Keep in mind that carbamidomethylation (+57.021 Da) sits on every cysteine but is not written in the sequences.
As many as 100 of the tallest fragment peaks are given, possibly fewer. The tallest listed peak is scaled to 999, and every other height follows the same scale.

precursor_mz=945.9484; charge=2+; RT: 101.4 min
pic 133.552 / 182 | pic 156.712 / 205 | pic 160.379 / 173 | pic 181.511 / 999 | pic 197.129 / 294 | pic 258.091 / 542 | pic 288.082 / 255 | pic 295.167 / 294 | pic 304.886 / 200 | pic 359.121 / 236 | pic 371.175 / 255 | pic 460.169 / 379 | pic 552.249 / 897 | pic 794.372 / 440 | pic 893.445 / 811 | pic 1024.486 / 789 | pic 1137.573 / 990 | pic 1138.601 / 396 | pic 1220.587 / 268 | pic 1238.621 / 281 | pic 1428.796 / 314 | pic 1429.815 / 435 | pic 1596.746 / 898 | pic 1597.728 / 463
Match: VASGNDHLVMLTADGDLY
Probability: 0.90
PTMs: none
Precursor mass error: -0.4 ppm
Backbone bonds with an ion: 6 of 17
Protein: Regulator of chromosome condensation (RCC1, P18754)
Location: 177-194
Protein's organism: Homo sapiens
Neutral mass: 1889.882 Da
Residues whose order the peaks leave open: V1-L8, A13-D16, L17-Y18
Identified fragments: 295.167 = y2, 794.372 = b8, 893.445 = b9, 1024.486 = b10, 1137.573 = b11, 1238.621 = b12, 1596.746 = b16, 1220.587 = b12-H2O, 288.082 = DGD internal, 359.121 = ADGD internal

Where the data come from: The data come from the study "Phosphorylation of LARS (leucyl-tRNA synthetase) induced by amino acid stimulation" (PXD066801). Organism of origin: Homo sapiens. Recorded for this sample: strain: HEK293T; material: cells; genotype: overexpression of FLAG-tagged LARS; extract: anti-FLAG affinity purification, in-gel digest of LARS band. The peptides result from digestion with trypsin. Instrument used: Orbitrap Eclipse.